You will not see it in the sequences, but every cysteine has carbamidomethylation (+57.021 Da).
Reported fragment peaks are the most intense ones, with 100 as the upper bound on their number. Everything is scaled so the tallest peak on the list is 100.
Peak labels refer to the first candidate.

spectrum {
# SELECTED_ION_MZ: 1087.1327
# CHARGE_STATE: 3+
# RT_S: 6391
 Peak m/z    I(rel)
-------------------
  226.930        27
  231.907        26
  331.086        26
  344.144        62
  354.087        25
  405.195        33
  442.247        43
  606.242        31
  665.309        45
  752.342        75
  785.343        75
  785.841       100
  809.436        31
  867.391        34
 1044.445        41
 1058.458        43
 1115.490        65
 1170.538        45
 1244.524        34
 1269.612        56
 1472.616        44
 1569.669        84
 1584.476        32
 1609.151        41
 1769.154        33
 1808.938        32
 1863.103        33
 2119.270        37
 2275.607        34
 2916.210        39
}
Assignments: b3 344.144, y3 405.195, y5 665.309, y6 752.342, y13++ 785.343, y13++ M+1 785.841, y8 1044.445, y9 1115.490, b10 1170.538, y10 1244.524, b11 1269.612, y12 1472.616, y13 1569.669, y24 2916.210
Proposed peptide: IDDIYGDQHLVCTCPPMEAYESPYEEK
Conf.: 90%
Mods: only the fixed ones; Mass error: -2.1 ppm; Bonds covered: 11 of 26; Protein match: Glycine cleavage system P protein (GLDC, A0A671UM37); Protein positions: 988-1014; Organism: Sparus aurata; Residues whose order the peaks leave open: I1-D3, I4-L10, C12-C14, P16-M17, Y20-E21, P23-Y24, E25-K27

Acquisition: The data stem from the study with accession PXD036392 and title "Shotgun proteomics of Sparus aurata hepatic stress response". Material from Sparus aurata was analysed. The sample: material: liver; trial: hypoxia; time: 48 h. Digestion of the proteins employed trypsin. For these measurements the instrument was Q Exactive.